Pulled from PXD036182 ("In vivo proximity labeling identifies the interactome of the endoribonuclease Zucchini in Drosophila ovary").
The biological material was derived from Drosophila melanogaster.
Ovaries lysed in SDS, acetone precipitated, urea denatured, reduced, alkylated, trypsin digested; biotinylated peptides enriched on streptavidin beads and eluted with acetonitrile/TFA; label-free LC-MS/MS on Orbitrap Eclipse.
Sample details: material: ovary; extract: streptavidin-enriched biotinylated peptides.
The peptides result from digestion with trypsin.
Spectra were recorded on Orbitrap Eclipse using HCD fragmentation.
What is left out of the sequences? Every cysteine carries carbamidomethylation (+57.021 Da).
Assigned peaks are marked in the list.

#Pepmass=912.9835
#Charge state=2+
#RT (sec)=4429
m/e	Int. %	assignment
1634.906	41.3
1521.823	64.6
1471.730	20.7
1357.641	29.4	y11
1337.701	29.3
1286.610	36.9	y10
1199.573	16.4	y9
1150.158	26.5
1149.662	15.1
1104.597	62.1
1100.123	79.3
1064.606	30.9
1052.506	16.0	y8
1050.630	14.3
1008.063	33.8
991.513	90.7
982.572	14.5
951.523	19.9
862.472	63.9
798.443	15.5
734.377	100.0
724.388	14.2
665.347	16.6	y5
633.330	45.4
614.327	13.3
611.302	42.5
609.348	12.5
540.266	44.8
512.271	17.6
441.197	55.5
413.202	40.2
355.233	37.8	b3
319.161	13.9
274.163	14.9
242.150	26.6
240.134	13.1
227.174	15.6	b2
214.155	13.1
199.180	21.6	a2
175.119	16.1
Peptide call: LLQLASFCNIFELEK, probability 90%
Mods: only the fixed ones; Calculated mass: 1823.9492 Da; Error: +1.8 ppm; Bonds covered: 7 of 14; Protein match: Eukaryotic translation initiation factor 3 subunit A (eIF3a, Q9VN25); Protein positions: 458-472; Taxon: Drosophila melanogaster; Order taken from the database: C8-I10, F11-K15